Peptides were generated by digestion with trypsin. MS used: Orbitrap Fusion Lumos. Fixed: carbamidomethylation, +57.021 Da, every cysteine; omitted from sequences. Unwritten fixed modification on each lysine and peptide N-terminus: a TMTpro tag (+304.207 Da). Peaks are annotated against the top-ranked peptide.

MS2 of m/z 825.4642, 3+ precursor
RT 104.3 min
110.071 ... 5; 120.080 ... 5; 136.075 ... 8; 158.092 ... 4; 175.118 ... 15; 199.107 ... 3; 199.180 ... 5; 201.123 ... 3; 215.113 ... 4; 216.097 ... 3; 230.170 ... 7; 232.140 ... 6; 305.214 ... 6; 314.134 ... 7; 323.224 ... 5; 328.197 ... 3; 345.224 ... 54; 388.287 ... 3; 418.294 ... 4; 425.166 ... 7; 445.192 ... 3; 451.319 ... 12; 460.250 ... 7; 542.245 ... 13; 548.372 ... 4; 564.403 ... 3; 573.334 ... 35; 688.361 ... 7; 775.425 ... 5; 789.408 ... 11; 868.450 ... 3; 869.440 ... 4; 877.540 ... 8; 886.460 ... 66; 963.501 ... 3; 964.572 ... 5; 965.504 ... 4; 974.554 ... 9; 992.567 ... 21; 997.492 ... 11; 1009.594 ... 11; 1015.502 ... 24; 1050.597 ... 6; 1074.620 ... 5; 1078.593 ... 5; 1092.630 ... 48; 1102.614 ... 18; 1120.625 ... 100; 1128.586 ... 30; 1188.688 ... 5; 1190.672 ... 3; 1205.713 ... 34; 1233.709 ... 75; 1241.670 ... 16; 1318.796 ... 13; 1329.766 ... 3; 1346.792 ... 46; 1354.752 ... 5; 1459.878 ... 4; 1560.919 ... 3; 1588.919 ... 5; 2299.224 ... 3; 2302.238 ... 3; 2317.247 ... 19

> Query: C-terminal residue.
Arginine [R].

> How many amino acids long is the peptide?
The peptide has 19 residues.

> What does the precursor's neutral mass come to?
The expression (m/z − 1.00728) × 3 evaluates to 2473.371 Da.

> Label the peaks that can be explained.
175.12 -> y1 +R; 232.14 -> y2 +G; 345.22 -> y3 +I; 460.25 -> y4 +D; 573.33 -> y5 +L; 688.36 -> y6 +D; 789.41 -> y7 +T; 886.46 -> y8 +P; 1015.50 -> y9 +E; 1128.59 -> y10 +I; 1241.67 -> y11 +L; 1354.75 -> y12 +L; 992.57 -> b6; 1120.63 -> b7 +Q; 1233.71 -> b8 +L; 1346.79 -> b9 +L; 1459.88 -> b10 +I; 1588.92 -> b11 +E; 158.09 -> y1-NH3; 215.11 -> y2-NH3; 328.20 -> y3-NH3; 868.45 -> y8-H2O; 869.44 -> y8-NH3; 997.49 -> y9-H2O; 775.43 -> b4-NH3; 974.55 -> b6-H2O; 1102.61 -> b7-H2O; 1329.77 -> b9-NH3; 964.57 -> a6; 1092.63 -> a7; 1205.71 -> a8; 1318.80 -> a9; 1560.92 -> a11; 199.11 -> int PT; 201.12 -> int IS; 216.10 -> int SQ; 314.13 -> int PTD; 445.19 -> int TDLD; 542.25 -> int PTDLD; 305.21 -> whole tag

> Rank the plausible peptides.
RETTISQLLIEPTDLDIGR (almost certain, 99%)

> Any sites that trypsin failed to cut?
Yes, 1: after R1.

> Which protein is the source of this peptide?
Kin of IRRE-like protein 1 (Kirrel1, Q80W68), residues 210 to 228.

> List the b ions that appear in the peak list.
b6, b7, b8, b9, b10 and b11.

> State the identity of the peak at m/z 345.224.
The ion y3 gives the peak at m/z 345.224; it corresponds to the last 3 residues (IGR), charge 1+.